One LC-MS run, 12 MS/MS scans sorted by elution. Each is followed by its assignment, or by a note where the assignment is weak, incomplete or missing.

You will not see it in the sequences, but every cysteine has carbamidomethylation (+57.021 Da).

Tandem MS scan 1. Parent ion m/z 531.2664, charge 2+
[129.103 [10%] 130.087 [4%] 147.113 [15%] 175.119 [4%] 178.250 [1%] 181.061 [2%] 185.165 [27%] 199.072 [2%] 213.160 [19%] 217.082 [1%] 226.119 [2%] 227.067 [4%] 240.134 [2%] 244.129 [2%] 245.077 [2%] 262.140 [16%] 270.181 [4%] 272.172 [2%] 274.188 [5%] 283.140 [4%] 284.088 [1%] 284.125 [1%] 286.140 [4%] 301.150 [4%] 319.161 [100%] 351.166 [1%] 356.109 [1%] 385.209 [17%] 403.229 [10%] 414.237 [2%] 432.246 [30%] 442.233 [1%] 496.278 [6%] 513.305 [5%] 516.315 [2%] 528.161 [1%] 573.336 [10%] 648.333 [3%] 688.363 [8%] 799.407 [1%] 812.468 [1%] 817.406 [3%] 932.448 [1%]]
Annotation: y1 +R at 175.119 | y6 at 648.333 | b3-NH3 at 284.088
Sequence: GNEITLSGDR (low, 60%)
Probable second peptide in the scan: EDEDGIEVR, 2+, precursor 531.24. Ions: b2 at 245.077 | y2 at 274.188 | y3 at 403.229 | y4 at 516.315 | y5 at 573.336 | y6 at 688.363 | y7 at 817.406

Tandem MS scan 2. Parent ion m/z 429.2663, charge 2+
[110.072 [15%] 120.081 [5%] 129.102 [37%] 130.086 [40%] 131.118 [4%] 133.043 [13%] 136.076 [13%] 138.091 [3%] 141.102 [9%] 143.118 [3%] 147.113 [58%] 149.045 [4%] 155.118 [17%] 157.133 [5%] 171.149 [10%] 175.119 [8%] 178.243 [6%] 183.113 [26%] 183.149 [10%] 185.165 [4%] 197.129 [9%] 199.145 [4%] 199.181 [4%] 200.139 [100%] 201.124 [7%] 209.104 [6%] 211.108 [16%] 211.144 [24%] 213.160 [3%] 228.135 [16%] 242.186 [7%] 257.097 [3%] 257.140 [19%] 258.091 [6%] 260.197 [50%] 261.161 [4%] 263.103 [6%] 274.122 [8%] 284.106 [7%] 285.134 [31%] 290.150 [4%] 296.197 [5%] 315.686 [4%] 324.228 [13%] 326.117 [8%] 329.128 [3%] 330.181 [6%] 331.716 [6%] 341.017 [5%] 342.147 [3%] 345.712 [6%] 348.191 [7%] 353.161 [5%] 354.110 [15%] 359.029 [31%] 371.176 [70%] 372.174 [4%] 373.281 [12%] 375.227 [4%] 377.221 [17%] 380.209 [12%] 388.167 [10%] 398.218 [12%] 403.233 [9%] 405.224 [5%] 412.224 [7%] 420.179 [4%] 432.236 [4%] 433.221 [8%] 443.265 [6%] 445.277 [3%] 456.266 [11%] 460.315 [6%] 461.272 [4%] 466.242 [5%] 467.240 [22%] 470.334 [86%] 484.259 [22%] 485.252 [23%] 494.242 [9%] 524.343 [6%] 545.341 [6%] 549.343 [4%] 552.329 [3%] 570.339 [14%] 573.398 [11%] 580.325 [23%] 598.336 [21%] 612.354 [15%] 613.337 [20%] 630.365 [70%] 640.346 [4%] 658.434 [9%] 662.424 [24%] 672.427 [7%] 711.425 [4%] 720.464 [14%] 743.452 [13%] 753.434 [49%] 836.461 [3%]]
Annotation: y1 +K at 147.113 | y2 +I at 260.197 | y3 +L at 373.281 | y4 +S at 460.315 | y5 +I at 573.398 | y6 +F at 720.464 | b2 +HF at 285.134 | b3 +I at 398.218 | b4 +S at 485.252 | b5 +L at 598.336 | b6 +I at 711.425 | y1-H2O at 129.102 | y1-NH3 at 130.086 | y2-H2O at 242.186 | b3-H2O at 380.209 | b4-H2O at 467.240 | b5-H2O at 580.325 | a2 at 257.140 | a5 at 570.339 | int FIS-H2O at 330.181 | int FIS at 348.191 | imm H at 110.072 | imm F at 120.081
Sequence: HFISLIK (very high, 99%)
Elemental formula: C42H68N10O9
Probable second peptide in the scan: NLCPLIK, 2+, precursor 429.25. Ions: b2 at 228.135 | b3 at 388.167 | y4 at 470.334 | y5 at 630.365 | y6 at 743.452

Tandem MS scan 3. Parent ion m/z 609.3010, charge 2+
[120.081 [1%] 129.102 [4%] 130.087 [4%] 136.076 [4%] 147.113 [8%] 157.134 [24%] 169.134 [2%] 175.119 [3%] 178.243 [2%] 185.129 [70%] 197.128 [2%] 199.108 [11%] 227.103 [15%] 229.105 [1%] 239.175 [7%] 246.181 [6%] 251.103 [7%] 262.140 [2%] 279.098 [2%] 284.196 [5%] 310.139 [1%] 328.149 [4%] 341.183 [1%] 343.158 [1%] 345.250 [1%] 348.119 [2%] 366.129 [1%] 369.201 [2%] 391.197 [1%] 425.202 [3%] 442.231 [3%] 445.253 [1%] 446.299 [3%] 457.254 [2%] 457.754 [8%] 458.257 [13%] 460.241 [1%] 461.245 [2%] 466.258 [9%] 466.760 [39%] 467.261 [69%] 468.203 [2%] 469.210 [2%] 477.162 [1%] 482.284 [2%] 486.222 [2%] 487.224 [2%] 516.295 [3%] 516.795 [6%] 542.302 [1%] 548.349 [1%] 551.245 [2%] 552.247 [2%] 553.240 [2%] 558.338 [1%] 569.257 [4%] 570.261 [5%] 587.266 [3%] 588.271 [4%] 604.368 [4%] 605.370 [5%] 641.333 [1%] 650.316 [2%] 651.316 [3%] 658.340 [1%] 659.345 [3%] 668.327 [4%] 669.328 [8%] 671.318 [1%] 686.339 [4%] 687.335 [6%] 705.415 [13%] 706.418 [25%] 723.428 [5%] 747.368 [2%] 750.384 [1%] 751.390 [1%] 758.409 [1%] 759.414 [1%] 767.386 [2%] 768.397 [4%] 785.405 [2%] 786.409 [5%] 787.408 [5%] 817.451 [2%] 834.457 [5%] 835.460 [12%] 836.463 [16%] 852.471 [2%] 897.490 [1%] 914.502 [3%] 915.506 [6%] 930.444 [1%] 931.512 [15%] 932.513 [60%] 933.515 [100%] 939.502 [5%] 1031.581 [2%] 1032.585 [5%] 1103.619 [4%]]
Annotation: y1 +R at 175.119 | y3 +GH at 369.201 | y4 +I at 482.284 | y7 +IGA at 723.428 | y8 +E at 852.471 | y9 +S at 939.502 | b2 +DY at 279.098 | b3 +S at 366.129 | y8-H2O at 834.457 | y9-H2O(2+) at 461.245 | b3-H2O at 348.119 | b4-H2O at 477.162 | a2 at 251.103 | imm Y at 136.076
Sequence: DYSEIGAIGHR (high, 90%)
Elemental formula: C52H80N16O18
Probable second peptide in the scan: LAVPETGTTVVK, 2+, precursor 607.85. Ions: y1 at 147.113 | b2 at 185.129 | y2 at 246.181 | b3 at 284.196 | y3 at 345.250 | y4 at 446.299 | y6 at 604.368 | y7 at 705.415 | y9 at 931.512

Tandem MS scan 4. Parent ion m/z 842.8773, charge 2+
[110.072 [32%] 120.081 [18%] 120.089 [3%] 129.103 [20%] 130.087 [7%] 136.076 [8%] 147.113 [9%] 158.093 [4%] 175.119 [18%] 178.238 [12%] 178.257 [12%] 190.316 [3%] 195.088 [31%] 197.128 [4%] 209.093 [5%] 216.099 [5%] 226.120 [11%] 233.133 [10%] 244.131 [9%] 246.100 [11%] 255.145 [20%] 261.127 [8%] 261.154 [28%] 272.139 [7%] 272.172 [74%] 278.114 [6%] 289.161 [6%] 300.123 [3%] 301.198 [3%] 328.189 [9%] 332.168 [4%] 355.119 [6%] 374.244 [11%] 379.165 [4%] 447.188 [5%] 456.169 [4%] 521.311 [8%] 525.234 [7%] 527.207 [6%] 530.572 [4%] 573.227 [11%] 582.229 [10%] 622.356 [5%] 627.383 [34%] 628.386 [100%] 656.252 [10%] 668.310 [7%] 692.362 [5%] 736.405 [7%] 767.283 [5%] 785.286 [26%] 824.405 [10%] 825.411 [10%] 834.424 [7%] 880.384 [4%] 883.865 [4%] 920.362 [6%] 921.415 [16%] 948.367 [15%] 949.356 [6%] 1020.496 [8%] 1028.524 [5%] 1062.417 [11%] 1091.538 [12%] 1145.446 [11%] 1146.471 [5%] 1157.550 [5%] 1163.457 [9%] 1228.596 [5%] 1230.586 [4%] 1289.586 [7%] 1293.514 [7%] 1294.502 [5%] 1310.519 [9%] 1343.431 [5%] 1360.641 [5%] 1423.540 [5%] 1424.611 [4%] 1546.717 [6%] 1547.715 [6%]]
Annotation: y1 +R at 175.119 | y2 +N at 289.161 | y8 at 921.415 | y9 +V at 1020.496 | y10 +A at 1091.538 | y13 +ADM[Oxidation] at 1424.611 | b2 +M[Oxidation]L at 261.127 | b3 +A at 332.168 | b4 +D at 447.188 | y1-NH3 at 158.093 | y2-NH3 at 272.139 | y12-CH4SO at 1289.586 | b2-CH4SO at 197.128 | a2 at 233.133 | imm F at 120.081
Sequence: M[Oxidation]LADM[Oxidation]AVNDQAGFNR (high, 90%)
Elemental formula: C68H109N21O25S2; Species: Moorella thermoacetica
Probable second peptide in the scan: HGCTAEEYNTFLNK, 2+, precursor 842.38. Ions: y1 at 147.113 | b2 at 195.088 | y2 at 261.154 | b3 at 355.119 | y5 at 622.356 | b7 at 785.286 | y9 at 1157.550

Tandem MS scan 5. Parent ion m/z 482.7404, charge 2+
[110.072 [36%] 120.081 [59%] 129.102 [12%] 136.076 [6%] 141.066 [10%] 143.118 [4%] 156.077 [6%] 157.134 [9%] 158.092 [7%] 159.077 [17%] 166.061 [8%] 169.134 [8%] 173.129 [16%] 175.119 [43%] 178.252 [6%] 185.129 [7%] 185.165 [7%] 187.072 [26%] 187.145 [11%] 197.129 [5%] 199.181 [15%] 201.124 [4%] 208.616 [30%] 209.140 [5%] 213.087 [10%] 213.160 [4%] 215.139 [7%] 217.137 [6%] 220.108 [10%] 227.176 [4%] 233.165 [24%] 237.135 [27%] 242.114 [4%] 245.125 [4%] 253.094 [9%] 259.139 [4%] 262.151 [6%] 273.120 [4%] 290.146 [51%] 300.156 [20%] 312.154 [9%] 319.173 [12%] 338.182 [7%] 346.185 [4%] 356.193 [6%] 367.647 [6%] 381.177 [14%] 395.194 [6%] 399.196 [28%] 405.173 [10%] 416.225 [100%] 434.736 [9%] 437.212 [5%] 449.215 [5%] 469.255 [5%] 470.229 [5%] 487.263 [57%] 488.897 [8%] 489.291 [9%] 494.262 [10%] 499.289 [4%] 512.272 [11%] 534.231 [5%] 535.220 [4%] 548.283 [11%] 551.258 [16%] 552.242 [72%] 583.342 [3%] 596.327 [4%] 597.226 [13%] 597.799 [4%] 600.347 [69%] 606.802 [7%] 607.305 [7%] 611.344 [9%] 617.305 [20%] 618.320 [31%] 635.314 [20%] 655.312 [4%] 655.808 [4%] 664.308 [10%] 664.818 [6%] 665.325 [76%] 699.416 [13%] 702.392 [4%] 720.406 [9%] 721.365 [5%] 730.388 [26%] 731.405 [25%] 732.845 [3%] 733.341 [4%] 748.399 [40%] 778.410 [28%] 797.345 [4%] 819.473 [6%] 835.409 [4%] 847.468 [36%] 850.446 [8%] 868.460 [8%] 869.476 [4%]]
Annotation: y1 +R at 175.119 | y2 +D at 290.146 | y3 +D at 405.173 | y4 +F at 552.242 | y5 +I at 665.325 | y6 +I at 778.410 | b2 +GE at 187.072 | b3 +I at 300.156 | y1-NH3 at 158.092 | y2-NH3 at 273.120 | y4-H2O at 534.231 | y4-NH3 at 535.220 | a2 at 159.077 | imm F at 120.081
Sequence: GEIIFDDR (very high, 99%)
Elemental formula: C42H65N11O15
Probable second peptide in the scan: VHPDVSLVIAPGSR, 3+, precursor 482.94. Ions: b2 at 237.135 | y2 at 262.151 | y3 at 319.173 | y4 at 416.225 | b4 at 449.215 | y5 at 487.263 | b5 at 548.283 | y6 at 600.347 | b6 at 635.314 | y7 at 699.416 | b7 at 748.399 | b8 at 847.468

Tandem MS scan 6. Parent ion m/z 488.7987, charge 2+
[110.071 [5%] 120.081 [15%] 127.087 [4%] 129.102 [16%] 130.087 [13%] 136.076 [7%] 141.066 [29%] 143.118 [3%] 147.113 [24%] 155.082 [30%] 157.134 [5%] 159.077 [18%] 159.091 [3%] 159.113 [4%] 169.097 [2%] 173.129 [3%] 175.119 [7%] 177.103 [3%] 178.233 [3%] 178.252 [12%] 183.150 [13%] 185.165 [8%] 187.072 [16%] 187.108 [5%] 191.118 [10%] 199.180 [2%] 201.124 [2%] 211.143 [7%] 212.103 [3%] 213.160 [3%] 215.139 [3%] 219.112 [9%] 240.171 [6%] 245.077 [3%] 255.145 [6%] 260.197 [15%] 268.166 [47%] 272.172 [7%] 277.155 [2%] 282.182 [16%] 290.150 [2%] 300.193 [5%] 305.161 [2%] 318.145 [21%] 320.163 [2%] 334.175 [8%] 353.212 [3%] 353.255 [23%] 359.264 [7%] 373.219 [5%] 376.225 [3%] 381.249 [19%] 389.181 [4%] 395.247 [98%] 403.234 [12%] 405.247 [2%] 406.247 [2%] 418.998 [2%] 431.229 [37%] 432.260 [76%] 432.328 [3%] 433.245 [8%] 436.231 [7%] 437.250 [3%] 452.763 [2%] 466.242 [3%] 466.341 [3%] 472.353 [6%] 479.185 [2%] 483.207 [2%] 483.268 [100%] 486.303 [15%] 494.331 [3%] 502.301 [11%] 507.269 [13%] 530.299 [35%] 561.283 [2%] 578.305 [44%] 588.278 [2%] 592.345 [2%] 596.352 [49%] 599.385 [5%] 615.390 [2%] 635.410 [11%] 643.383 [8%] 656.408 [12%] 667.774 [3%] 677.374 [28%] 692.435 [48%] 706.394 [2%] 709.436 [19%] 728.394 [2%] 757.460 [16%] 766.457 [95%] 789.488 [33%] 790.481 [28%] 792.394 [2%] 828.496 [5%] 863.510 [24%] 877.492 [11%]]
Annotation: y1 +R at 175.119 | y2 +P at 272.172 | y4 +PN at 483.268 | y5 +I at 596.352 | y6 +I at 709.436 | y7 +G at 766.457 | y8 +P at 863.510 | y8(2+) at 432.260 | b2 +LP at 211.143 | b3 +G at 268.166 | b4 +I at 381.249 | b5 +I at 494.331 | y2-NH3 at 255.145 | y4-NH3 at 466.242 | a2 at 183.150 | a3 at 240.171 | a4 at 353.255 | a5 at 466.341 | int PGIIPN at 592.345
Sequence: LPGIIPNPR (high, 90%)
Elemental formula: C45H77N13O11; Species: Moorella thermoacetica
Probable second peptide in the scan: FATGILTPR, 2+, precursor 488.28. Ions: b2 at 219.112 | b3 at 320.163 | y3 at 373.219 | y4 at 486.303 | y5 at 599.385 | y6 at 656.408 | y7 at 757.460 | y8 at 828.496

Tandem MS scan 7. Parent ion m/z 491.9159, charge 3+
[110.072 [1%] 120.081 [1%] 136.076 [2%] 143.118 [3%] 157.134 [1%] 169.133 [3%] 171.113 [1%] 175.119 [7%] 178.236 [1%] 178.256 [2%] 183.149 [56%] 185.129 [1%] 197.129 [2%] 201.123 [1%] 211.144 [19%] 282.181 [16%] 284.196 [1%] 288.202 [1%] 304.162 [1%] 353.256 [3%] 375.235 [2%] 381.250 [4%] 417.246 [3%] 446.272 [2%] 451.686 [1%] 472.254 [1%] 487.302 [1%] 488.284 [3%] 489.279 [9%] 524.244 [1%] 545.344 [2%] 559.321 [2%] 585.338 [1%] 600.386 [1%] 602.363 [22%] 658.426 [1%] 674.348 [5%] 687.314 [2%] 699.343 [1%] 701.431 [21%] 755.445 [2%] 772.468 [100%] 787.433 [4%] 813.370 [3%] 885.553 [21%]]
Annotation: y1 +R at 175.119 | y2 +E at 304.162 | y3 +L at 417.246 | y4 +A at 488.284 | y5 +A at 559.321 | y6 +D at 674.348 | y7 +I at 787.433 | b5 at 524.244 | b6 +Y at 687.314 | imm H at 110.072 | imm Y at 136.076
Sequence: TDGHLYIDAALER (high, 90%)
Elemental formula: C64H100N18O22

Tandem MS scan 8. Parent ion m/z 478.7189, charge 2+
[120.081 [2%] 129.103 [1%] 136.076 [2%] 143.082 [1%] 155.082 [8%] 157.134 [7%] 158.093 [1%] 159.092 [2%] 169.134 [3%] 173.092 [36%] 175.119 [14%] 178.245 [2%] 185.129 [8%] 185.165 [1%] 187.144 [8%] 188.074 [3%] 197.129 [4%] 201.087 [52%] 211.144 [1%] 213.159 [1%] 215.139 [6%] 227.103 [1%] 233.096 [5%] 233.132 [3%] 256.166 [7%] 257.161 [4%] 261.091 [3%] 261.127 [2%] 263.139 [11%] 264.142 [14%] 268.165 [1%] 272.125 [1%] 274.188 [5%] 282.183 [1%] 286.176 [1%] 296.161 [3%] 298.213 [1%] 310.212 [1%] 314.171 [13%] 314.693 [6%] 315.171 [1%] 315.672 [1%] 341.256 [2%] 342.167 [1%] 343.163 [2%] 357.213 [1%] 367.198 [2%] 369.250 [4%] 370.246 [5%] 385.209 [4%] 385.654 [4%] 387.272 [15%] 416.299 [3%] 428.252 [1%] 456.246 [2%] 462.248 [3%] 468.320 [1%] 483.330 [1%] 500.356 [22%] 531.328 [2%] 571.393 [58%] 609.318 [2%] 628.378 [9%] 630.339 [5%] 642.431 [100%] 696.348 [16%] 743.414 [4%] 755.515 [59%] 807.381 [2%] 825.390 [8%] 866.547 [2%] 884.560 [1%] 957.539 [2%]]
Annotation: y1 +R at 175.119 | y3 +WT at 462.248 | y4 +F at 609.318 | y5 +S at 696.348 | y6 +E at 825.390 | b2 +ME at 261.091 | y1-NH3 at 158.093 | y6-H2O at 807.381 | a2 at 233.096 | imm F at 120.081 | imm W at 159.092
Sequence: MESFWTR (high, 90%)
Elemental formula: C43H61N11O12S
Probable second peptide in the scan: AEIAAILVR, 2+, precursor 478.30. Ions: b2 at 201.087 | y2 at 274.188 | b3 at 314.171 | b4 at 385.209 | y3 at 387.272 | b5 at 456.246 | y4 at 500.356 | y5 at 571.393 | y6 at 642.431 | y7 at 755.515 | y8 at 884.560

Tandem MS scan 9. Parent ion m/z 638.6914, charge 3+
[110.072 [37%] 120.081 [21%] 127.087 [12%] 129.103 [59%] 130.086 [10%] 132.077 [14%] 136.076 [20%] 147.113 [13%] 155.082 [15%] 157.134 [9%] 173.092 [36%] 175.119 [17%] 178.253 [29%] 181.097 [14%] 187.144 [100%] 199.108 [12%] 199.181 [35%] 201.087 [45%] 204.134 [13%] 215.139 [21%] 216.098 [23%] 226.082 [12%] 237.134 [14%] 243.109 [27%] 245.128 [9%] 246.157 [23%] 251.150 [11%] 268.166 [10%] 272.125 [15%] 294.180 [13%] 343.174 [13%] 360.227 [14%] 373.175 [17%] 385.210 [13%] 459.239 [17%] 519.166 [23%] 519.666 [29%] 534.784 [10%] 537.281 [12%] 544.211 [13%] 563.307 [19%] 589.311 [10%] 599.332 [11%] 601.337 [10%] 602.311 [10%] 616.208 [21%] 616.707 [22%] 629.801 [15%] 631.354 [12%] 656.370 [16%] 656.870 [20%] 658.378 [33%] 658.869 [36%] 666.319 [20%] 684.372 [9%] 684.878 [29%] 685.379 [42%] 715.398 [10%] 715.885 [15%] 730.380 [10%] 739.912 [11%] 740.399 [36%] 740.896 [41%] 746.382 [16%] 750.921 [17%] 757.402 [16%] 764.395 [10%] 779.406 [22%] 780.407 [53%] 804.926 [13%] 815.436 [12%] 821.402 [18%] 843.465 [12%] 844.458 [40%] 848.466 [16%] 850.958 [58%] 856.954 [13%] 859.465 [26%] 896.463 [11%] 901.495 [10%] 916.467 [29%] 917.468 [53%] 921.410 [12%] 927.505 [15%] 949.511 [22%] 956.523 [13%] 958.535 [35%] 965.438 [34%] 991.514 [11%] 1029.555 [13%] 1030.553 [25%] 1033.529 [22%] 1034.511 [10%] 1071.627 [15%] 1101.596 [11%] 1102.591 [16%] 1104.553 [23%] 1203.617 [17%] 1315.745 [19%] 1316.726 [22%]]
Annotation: y1 +K at 147.113 | y2 +G at 204.134 | y4 +GV at 360.227 | y6 +RD at 631.354 | y7 +D at 746.382 | y8 +L at 859.465 | y9 +V at 958.535 | y10 +I at 1071.627 | y12 +PF at 1315.745 | y12(2+) at 658.378 | y13(2+) +D at 715.885 | y14(2+) +E at 780.407 | y15(2+) +K at 844.458 | y15(3+) at 563.307 | b5 at 599.332 | b7 +PF at 843.465 | y1-H2O at 129.103 | y1-NH3 at 130.086 | y11-NH3(2+) at 601.337 | a2 at 199.181 | imm F at 120.081
Sequence: ILKEDPFIVLDRDGVGK (high, 90%)
Elemental formula: C87H144N22O26
Probable second peptide in the scan: AESQQGPLAIHLEFQSR, 3+, precursor 637.66. Ions: y1 at 175.119 | b2 at 201.087 | y4 at 537.281 | y5 at 666.319 | y6 at 779.406 | y7 at 916.467 | y8 at 1029.555

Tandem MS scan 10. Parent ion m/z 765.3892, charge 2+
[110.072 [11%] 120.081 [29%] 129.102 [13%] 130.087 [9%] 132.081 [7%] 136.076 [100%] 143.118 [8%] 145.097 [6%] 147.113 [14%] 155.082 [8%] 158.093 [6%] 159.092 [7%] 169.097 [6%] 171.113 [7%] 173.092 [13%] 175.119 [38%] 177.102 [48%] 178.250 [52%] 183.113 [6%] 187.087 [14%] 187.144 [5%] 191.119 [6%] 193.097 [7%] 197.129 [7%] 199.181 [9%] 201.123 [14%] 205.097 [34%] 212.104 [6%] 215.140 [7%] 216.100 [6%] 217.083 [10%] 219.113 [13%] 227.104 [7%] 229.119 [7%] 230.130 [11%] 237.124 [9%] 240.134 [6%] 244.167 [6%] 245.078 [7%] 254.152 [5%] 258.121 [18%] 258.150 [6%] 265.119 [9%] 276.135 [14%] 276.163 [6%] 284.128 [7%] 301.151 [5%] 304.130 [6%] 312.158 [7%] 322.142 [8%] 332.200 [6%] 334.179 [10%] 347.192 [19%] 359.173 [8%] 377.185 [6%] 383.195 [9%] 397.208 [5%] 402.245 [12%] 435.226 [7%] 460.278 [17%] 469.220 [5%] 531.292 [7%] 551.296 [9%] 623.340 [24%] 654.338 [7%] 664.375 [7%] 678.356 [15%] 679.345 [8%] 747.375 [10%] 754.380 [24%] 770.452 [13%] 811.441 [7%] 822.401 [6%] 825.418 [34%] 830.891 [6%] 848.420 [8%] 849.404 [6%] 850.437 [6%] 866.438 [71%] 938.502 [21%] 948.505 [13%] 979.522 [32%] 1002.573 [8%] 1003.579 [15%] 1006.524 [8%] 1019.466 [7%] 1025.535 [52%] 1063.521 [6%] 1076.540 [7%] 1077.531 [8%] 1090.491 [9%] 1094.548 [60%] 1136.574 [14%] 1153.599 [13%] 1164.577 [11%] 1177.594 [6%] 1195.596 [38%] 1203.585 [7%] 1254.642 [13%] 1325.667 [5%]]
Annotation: y1 +K at 147.113 | y3 +AE at 347.192 | y4 +L at 460.278 | y5 +Y at 623.340 | y6 +M at 754.380 | y7 +A at 825.418 | y8 +L at 938.502 | y9 +S at 1025.535 | y10 +Q at 1153.599 | y12 +AT at 1325.667 | b2 +GF at 205.097 | b3 +A at 276.135 | b4 +T at 377.185 | y1-H2O at 129.102 | y1-NH3 at 130.087 | y10-NH3 at 1136.574 | y12-H2O(2+) at 654.338 | b2-H2O at 187.087 | b3-H2O at 258.121 | b4-H2O at 359.173 | a2 at 177.102 | int ATQ at 301.151 | imm F at 120.081 | imm Y at 136.076
Sequence: GFATQSLAMYLAEK (very high, 99%)
Elemental formula: C69H108N16O21S
Probable second peptide in the scan: LGYTDLTSFEQVR, 2+, precursor 764.89. Ions: b2 at 171.113 | y1 at 175.119 | b3 at 334.179 | y3 at 402.245 | b4 at 435.226 | y4 at 531.292 | y5 at 678.356 | y7 at 866.438 | y8 at 979.522 | y9 at 1094.548 | y10 at 1195.596

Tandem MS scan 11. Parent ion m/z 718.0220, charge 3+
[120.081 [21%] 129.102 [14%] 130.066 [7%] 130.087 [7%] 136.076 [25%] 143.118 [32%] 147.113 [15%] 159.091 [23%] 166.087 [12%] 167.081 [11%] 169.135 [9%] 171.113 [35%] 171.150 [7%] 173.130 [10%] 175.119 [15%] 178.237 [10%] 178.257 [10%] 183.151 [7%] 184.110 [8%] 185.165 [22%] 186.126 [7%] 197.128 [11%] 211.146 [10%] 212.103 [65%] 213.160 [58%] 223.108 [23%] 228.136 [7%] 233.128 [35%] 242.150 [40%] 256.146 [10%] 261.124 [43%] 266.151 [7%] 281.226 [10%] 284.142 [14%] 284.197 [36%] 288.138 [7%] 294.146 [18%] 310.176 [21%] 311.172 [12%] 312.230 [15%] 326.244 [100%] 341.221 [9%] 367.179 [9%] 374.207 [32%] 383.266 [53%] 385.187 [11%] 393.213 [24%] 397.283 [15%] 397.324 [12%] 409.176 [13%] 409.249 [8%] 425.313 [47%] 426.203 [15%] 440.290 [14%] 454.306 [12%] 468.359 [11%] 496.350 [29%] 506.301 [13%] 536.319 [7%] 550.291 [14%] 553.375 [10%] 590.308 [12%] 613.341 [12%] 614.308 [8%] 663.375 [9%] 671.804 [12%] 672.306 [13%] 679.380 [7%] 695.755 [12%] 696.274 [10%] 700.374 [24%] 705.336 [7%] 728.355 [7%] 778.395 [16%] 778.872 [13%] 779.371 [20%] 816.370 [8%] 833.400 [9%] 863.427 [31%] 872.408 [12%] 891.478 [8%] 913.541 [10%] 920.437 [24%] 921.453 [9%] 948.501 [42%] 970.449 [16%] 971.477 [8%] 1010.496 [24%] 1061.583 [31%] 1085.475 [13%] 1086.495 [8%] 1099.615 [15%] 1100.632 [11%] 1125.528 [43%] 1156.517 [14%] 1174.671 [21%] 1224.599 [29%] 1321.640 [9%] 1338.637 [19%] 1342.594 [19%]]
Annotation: y1 +R at 175.119 | y5 at 590.308 | y6 +D at 705.336 | y7 +Q at 833.400 | y8 +H at 970.449 | y9 +D at 1085.475 | y10 +A at 1156.517 | y11 +W at 1342.594 | y11(2+) at 671.804 | y13(2+) +TI at 778.872 | y15(2+) +PW at 920.437 | b2 +GL at 171.113 | b3 +A at 242.150 | y7-NH3 at 816.370 | a2 at 143.118 | imm W at 159.091 | y11(2+) 13C at 672.306 | y13(2+) 13C at 779.371
Sequence: GLAAPWTIWADHQDAIACR (very high, 99%)
Elemental formula: C96H142N28O27S
Probable second peptide in the scan: PYLLGIDIGTSGTK, 2+, precursor 717.90. Ions: y1 at 147.113 | b2 at 261.124 | b3 at 374.207 | y8 at 778.395 | y9 at 891.478 | y10 at 948.501 | y11 at 1061.583 | y12 at 1174.671

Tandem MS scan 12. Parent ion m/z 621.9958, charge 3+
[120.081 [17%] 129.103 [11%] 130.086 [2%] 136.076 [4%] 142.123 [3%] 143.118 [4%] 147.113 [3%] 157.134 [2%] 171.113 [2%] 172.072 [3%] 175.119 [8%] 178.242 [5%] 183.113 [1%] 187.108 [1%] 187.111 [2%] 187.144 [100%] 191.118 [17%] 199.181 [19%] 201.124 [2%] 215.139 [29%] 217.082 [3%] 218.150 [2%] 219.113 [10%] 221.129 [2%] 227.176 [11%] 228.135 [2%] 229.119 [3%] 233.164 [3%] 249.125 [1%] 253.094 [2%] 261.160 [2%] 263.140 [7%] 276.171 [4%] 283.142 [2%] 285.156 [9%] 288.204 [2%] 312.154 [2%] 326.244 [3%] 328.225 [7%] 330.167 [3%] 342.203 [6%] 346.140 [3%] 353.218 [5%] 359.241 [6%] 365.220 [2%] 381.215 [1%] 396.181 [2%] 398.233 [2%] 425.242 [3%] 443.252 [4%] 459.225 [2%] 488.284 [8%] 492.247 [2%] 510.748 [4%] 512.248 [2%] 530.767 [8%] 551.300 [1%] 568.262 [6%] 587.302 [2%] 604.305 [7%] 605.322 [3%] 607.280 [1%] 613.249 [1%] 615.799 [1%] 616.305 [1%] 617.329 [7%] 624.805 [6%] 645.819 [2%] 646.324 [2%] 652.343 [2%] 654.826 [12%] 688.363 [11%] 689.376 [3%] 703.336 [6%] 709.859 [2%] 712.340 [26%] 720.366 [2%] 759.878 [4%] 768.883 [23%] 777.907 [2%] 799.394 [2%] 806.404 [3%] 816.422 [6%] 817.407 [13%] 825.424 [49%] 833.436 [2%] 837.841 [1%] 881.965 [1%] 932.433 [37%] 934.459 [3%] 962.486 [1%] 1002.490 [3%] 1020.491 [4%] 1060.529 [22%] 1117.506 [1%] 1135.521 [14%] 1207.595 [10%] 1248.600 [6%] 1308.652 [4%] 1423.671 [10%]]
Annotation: y1 +R at 175.119 | y2 +L at 288.204 | y3 +A at 359.241 | y4 +E at 488.284 | y5 +E at 617.329 | y6 +A at 688.363 | y7 +E at 817.407 | y8 +D at 932.433 | y9 +K at 1060.529 | y9(2+) at 530.767 | y10 +F at 1207.595 | y10(2+) at 604.305 | y11 +T at 1308.652 | y11(2+) at 654.826 | y12 +D at 1423.671 | y12(2+) at 712.340 | y13(2+) +I at 768.883 | y14(2+) +L at 825.424 | y15(2+) +I at 881.965 | b2 +TI at 215.139 | b3 +L at 328.225 | y7-H2O at 799.394 | y11-H2O(2+) at 645.819 | y12-H2O(2+) at 703.336 | y13-H2O(2+) at 759.878 | y14-H2O(2+) at 816.422 | a2 at 187.144 | int IL-CO at 199.181 | int ID-CO at 201.124 | int DT at 217.082 | int TF-CO at 221.129 | int IL at 227.176 | int ID at 229.119 | int TF at 249.125 | int FK at 276.171 | int IDT-H2O at 312.154 | int IDT at 330.167 | int LID at 342.203 | int LIDT at 443.252 | int DTFK at 492.247 | imm F at 120.081 | y11-H2O(2+) 13C at 646.324
Sequence: TILIDTFKDEAEEALR (very high, 99%)
Elemental formula: C82H134N20O29

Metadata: Biological source: Moorella thermoacetica ATCC 39073. Conditions of this sample: strain: ATCC 39073. Digested with trypsin. The instrument was Orbitrap Fusion Lumos, and the fragmentation method was HCD.